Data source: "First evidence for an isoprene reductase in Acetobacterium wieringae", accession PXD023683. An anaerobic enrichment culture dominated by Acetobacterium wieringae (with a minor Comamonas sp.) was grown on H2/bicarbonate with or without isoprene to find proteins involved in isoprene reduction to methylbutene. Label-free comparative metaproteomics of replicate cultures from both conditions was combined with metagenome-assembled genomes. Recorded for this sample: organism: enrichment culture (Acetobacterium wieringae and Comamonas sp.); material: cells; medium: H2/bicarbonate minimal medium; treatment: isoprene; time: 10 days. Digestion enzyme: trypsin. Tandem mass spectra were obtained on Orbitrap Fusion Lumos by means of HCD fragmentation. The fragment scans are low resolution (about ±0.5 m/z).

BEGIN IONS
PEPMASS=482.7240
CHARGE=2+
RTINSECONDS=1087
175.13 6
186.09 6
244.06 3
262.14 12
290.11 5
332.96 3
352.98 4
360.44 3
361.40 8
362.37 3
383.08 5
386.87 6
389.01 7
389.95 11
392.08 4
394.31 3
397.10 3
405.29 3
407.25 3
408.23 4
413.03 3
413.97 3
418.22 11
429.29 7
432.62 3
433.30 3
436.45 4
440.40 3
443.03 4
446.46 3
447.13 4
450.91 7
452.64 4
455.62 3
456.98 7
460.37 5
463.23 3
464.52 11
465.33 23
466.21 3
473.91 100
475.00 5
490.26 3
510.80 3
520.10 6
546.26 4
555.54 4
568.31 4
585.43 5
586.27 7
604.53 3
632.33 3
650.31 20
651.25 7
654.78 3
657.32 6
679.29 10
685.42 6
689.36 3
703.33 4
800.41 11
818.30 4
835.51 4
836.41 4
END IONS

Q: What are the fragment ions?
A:
y2 +DK: 262.14
y3 +V: 361.40
y4 +E: 490.26
y5 +C(cam): 650.31
y6^2 +K: 389.95
y7 +G: 835.51
y7^2: 418.22
b6: 703.33
y5-H2O: 632.33
b5-H2O: 586.27
b7-H2O: 800.41
precursor-H2O^2: 473.91
y5 iso1: 651.25

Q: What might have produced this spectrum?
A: EGKC(cam)EVDK
Reliability: 99%